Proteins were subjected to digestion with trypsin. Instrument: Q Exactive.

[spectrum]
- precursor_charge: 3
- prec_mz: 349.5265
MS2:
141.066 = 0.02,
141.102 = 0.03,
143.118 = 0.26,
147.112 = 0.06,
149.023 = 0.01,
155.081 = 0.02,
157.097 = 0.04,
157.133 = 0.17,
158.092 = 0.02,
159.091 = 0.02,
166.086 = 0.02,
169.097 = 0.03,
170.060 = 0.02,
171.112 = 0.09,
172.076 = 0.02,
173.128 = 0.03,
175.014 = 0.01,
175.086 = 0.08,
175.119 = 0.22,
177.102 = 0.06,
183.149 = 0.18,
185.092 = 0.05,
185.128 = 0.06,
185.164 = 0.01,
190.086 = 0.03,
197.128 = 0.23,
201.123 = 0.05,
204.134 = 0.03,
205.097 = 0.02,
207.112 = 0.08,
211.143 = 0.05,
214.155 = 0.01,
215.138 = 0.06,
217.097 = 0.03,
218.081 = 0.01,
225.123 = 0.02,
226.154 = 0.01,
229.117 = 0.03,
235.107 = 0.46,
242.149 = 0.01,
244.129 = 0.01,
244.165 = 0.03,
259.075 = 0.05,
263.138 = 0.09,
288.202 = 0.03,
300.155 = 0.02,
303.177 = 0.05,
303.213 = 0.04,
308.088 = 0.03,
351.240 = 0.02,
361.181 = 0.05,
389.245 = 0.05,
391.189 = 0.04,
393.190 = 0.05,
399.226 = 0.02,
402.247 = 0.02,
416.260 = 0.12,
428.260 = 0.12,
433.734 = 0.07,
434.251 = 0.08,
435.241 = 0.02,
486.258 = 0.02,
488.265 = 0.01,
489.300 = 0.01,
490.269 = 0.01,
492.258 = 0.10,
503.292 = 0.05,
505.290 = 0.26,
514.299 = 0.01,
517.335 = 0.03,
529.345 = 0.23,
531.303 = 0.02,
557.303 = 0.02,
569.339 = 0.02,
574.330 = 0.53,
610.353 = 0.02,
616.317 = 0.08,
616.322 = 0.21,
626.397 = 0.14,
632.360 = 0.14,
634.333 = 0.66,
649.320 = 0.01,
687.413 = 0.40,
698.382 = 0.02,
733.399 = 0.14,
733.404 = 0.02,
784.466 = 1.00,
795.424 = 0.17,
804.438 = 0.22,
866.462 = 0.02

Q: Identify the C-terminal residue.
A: R (arginine).

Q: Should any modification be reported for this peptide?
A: No, there is none to report.

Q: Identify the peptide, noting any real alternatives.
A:
- ELAVEAMKR (prob. 99%)

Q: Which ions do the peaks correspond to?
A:
634.333,y5
505.290,y4
175.119,y1
804.438,y7
616.322,y5-H2O
434.251,y3
215.138,a2
303.213,y2
300.155,int(AVE)
733.404,y6
225.123,b2-H2O
158.092,y1-NH3
488.265,y4-NH3

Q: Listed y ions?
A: y1, y2, y3, y4, y5, y6 and y7.

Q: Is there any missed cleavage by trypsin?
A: 1 altogether: after K8.

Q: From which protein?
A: Filamin-binding LIM protein 1 (FBLIM1, Q8WUP2), residues 194 to 202.